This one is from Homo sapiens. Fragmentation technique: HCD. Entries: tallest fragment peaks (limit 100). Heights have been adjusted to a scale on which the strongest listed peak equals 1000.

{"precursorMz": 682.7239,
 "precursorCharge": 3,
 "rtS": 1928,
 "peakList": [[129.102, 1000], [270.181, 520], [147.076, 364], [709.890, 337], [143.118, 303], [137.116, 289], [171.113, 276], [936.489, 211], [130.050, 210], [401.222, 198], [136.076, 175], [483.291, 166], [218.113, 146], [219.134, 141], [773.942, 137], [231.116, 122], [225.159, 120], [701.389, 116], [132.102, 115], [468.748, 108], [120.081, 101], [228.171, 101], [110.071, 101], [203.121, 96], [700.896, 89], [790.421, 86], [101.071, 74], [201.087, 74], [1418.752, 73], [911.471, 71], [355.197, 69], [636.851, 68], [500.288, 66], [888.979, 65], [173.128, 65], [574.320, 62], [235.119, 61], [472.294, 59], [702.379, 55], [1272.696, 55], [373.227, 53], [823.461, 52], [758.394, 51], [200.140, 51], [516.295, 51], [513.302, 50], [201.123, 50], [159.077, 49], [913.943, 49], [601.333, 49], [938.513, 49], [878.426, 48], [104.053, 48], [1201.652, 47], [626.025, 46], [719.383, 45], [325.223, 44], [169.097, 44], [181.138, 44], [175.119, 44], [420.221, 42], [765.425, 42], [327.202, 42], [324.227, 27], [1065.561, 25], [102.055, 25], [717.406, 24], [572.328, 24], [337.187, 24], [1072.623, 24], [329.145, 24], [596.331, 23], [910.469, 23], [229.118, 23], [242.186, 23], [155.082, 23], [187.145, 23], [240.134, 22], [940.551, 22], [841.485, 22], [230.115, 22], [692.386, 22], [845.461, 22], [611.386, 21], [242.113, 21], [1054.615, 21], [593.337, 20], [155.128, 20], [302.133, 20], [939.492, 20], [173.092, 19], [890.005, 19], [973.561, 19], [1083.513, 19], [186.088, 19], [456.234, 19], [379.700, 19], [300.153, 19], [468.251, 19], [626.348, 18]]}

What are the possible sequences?
GLVMVKPGSIKPHQKVEAQ
Reliability: 99%

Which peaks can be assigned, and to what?
101.071 → imm. Q
102.055 → imm. E
104.053 → imm. M
110.071 → imm. H
130.050 → y1-NH3
143.118 → a2
147.076 → y1
155.082 → int(PG)
171.113 → b2
173.128 → int(SI-CO)
201.087 → y2-NH3
201.123 → int(SI)
203.121 → int(VM-CO)
218.113 → y2
228.171 → int(VK)
229.118 → int(VE)
231.116 → int(VM)
235.119 → int(PH)
242.113 → int(PGS)
242.186 → a3
270.181 → b3
300.153 → int(VEA)
325.223 → int(VKP)
329.145 → y3-H2O
355.197 → int(PGSI)
373.227 → a4
401.222 → b4
420.221 → y7²⁺
468.748 → y8²⁺
472.294 → a5
483.291 → int(PGSIK)
500.288 → b5
574.320 → y5
626.025 → y17³⁺
700.896 → y13-H2O²⁺
702.379 → y6
709.890 → y13²⁺
719.383 → int(PHQKVE)
765.425 → b8-NH3
773.942 → y14²⁺
823.461 → y15²⁺
936.489 → y8
938.513 → y17²⁺